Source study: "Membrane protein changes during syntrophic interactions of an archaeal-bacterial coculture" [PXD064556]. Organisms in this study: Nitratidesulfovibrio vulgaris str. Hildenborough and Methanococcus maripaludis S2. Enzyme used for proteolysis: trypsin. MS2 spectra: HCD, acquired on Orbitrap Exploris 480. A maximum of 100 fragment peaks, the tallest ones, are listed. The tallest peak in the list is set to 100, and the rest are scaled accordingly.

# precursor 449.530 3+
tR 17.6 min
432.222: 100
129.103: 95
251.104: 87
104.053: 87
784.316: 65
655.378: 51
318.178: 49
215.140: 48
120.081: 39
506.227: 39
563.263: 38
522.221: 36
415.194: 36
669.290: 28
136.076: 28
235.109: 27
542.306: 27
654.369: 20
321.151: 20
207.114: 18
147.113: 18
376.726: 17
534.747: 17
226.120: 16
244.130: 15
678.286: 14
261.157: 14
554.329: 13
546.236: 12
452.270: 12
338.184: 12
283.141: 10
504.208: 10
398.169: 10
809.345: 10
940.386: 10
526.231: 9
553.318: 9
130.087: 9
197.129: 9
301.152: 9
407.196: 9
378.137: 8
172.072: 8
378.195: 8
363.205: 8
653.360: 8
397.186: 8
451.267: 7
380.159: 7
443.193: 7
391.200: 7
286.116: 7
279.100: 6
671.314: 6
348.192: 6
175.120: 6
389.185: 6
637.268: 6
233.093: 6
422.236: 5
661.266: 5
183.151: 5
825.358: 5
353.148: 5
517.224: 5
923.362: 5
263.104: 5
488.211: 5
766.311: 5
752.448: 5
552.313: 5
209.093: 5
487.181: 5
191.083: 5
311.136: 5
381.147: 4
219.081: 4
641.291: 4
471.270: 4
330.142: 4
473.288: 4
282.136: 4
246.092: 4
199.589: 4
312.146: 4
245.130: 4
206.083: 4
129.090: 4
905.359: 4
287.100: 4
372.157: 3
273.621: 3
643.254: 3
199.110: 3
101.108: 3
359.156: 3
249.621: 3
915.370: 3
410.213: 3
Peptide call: DYKDFDMNGNK
Match probability: 99%
Formula: C57H83N15O21S
Share of listed intensity explained: 66%
Species: Nitratidesulfovibrio vulgaris
Observed mass: 1345.568 Da
Fragment assignments:
m/z 101.108: Imm-K
m/z 104.053: Imm-M
m/z 120.081: Imm-F
m/z 129.103: y1-H2O
m/z 130.087: y1-NH3
m/z 136.076: Imm-Y
m/z 147.113: y1
m/z 172.072: internal NG
m/z 235.109: internal DF-CO
m/z 244.130: y2-NH3
m/z 246.092: internal MN
m/z 251.104: a2
m/z 261.157: y2
m/z 263.104: internal DF
m/z 273.621: y5-NH3++
m/z 279.100: b2
m/z 282.136: y5++
m/z 286.116: internal NGN
m/z 301.152: y3-NH3
m/z 318.178: y3
m/z 389.185: b3-H2O
m/z 391.200: internal KDF
m/z 407.196: b3
m/z 415.194: y4-NH3
m/z 432.222: y4
m/z 504.208: b4-H2O
m/z 506.227: internal KDFD
m/z 522.221: b4
m/z 526.231: y9-NH3++
m/z 534.747: y9++
m/z 546.236: y5-NH3
m/z 563.263: y5
m/z 641.291: a5
m/z 661.266: y6-NH3
m/z 669.290: b5
m/z 678.286: y6
m/z 766.311: b6-H2O
m/z 784.316: b6
m/z 825.358: y7
m/z 923.362: y8-NH3
m/z 940.386: y8